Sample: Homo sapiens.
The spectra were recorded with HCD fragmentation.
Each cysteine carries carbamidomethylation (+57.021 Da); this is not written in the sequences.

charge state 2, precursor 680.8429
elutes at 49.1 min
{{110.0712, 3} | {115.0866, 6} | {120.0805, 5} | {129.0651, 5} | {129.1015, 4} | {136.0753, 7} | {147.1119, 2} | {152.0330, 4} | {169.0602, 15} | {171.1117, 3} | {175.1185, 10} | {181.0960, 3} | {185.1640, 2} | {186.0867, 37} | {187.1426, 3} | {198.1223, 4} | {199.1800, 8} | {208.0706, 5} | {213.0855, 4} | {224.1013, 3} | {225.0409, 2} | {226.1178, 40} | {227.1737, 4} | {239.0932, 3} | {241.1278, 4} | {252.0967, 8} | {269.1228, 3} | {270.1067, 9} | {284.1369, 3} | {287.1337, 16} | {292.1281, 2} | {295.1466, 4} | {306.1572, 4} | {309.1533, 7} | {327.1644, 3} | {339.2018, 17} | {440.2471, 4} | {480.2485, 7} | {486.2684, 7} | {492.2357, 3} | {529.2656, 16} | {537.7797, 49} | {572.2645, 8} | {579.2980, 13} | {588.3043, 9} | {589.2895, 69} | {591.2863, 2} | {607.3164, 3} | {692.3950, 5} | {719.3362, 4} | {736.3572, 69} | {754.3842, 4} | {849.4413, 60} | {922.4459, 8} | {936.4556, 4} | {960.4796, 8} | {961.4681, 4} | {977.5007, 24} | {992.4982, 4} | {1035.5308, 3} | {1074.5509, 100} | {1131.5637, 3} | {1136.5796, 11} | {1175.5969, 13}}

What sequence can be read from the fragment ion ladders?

The 2+ precursor at m/z 680.8429 corresponds to a neutral mass of 1359.671 Da.

y ladder from the C-terminus, baseline water + proton = 19.018:
y1 175.1185: +156.1007 = R
y2 306.1572: +131.0387 = M
y3 492.2357: +186.0785 = W
y4 589.2895: +97.0538 = P
y5 736.3572: +147.0677 = F
y6 849.4413: +113.0841 = L/I
y7 977.5007: +128.0594 = Q
y8 1074.5509: +97.0502 = P
y9 1175.5969: +101.0460 = T
Mass difference, last y ion to MH+: 185.08 = a mass that would fit A + N, or G + Q

In the b series, reading runs from the N-terminus and begins at a proton (1.007):
b2 186.0867: +185.0794 = a mass that would fit A + N, or G + Q
b3 287.1337: +101.0470 = T

Result: <gap 185.0794>TPQLFPWMR, incomplete where a mass is shown. L = Leu or Ile.

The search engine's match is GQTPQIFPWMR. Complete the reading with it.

The gap of 185.0794 is GQ, calculated 185.080.
Its calculated mass is 1359.676 Da, and the precursor gives 1359.671.

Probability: 0.99
Fragment ions: 120.0805 is immonium F, 169.0602 is b(2)-NH3+, 175.1185 is y(1)+, 186.0867 is b(2)+, 198.1223 is int(PQ-CO), 226.1178 is int(PQ), 269.1228 is b(3)-H2O+, 270.1067 is b(3)-NH3+, 284.1369 is int(PW), 287.1337 is b(3)+, 306.1572 is y(2)+, 309.1533 is int(QTP-H2O), 327.1644 is int(QTP), 339.2018 is int(PQI), 440.2471 is int(TPQI), 486.2684 is int(PQIF), 492.2357 is y(3)+, 529.2656 is y(8)-NH3++, 537.7797 is y(8)++, 572.2645 is y(4)-NH3+, 579.2980 is y(9)-H2O++, 588.3043 is y(9)++, 589.2895 is y(4)+, 607.3164 is b(6)-H2O+, 719.3362 is y(5)-NH3+, 736.3572 is y(5)+, 754.3842 is b(7)-H2O+, 849.4413 is y(6)+, 960.4796 is y(7)-NH3+, 977.5007 is y(7)+, 1074.5509 is y(8)+, 1175.5969 is y(9)+